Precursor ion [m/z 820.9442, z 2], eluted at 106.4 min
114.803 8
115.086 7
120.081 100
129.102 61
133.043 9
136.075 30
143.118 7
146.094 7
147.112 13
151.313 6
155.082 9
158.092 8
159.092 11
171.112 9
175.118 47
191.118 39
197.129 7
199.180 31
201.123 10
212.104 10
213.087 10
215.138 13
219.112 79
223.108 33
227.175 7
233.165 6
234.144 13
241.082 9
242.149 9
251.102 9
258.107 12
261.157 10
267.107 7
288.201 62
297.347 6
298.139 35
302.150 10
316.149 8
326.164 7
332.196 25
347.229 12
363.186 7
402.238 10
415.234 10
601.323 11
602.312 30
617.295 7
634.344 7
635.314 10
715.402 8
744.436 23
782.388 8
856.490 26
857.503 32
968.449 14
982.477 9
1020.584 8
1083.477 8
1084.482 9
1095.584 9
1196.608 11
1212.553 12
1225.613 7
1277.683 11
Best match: AFIITLNSFGTELSK
Confidence: very strong, 99%
Other possibilities: none
Modified residues: none
Matched intensity: 34%
Bonds covered: 8 of 14
Source protein: V-type proton ATPase subunit (ATP6V0D2, A0ABI7XST4)
Location: 220-234
Precursor neutral mass: 1639.874 Da
Order not shown by the fragments: A1-F2, T5-L6, N7-F9, G10-E12
Ion assignments:
F immonium 120.081
b2 219.112
y1-H2O 129.102
a2 191.118
b3 332.196
y1 147.112
y2 234.144
y3 347.229
y11 1196.608
y9 982.477
y6 634.344

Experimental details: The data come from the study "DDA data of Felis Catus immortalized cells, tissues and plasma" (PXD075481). The sample was prepared from Felis catus. For digestion, trypsin was used. Data were collected with HCD fragmentation on Q Exactive HF.